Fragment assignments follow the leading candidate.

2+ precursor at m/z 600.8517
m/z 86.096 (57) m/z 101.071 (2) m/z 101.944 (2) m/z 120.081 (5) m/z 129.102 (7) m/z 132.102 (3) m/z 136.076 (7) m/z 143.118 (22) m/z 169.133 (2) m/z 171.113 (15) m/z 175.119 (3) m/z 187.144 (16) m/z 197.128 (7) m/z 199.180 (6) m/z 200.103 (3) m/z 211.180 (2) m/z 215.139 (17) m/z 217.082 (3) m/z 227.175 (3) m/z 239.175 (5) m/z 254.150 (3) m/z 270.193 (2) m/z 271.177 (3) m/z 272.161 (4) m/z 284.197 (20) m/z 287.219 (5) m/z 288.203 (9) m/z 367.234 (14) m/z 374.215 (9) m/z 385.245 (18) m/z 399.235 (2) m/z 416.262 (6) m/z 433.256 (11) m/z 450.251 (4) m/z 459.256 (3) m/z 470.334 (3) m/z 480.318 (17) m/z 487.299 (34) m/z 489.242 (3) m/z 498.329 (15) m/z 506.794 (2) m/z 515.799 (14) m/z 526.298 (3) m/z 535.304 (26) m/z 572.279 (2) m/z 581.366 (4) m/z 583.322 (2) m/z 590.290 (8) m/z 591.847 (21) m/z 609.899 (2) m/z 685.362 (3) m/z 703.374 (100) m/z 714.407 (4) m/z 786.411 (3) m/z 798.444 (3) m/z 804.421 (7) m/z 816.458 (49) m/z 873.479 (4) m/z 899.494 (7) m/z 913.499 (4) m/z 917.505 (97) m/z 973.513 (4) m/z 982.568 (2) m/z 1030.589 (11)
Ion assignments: imm L/I at 86.096; imm Q at 101.071; y1 at 132.102; a2 at 143.118; b2 at 171.113; int. IT-CO at 187.144; int. IT-H2O at 197.128; int. LI-CO at 199.180; int. AQ at 200.103; int. IT at 215.139; int. TD at 217.082; int. LI at 227.175; y2-H2O at 270.193; y2-NH3 at 271.177; b3 at 284.197; y2 at 288.203; b4-H2O at 367.234; b4 at 385.245; y3-NH3 at 399.235; y3 at 416.262; y8-H2O²⁺ at 450.251; y8²⁺ at 459.256; a5 at 470.334; b5-H2O at 480.318; y4 at 487.299; b5 at 498.329; y9-H2O²⁺ at 506.794; y9²⁺ at 515.799; b10-H2O²⁺ at 526.298; b10²⁺ at 535.304; b6-H2O at 581.366; precursor-H2O²⁺ at 591.847; y6-H2O at 685.362; y6 at 703.374; b7 at 714.407; y7-H2O at 798.444; y7 at 816.458; y8-H2O at 899.494; b9 at 913.499; y8 at 917.505; y9 at 1030.589
Best candidate: GLITLTDAQRL
Conf.: 0.99
Competing matches: -
Precursor error: +1.2 ppm
Cleavages seen: 8 of 10
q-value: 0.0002
Source protein: Ski-like protein (SKIL, P12757)
Residues: 219-229
Observed mass: 1199.689 Da
Order not fixed by the main ion series: G1-L2, T6-D7

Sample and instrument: Material from Homo sapiens was analysed. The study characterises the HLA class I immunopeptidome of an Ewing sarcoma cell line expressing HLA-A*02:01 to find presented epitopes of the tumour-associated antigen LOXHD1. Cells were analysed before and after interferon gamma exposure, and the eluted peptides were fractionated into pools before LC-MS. Sample conditions: run type: fraction series; strain: SK-N-MC expressing HLA-A*02:01; material: cells; health: Ewing sarcoma; treatment: interferon gamma; dose: 100 IU/mL; time: 24 h; extract: HLA class I peptides (bb7.2 immunoprecipitation); fraction: 4. Proteolytic digestion was not part of the sample preparation. Instrument: Orbitrap Fusion; fragmentation: HCD.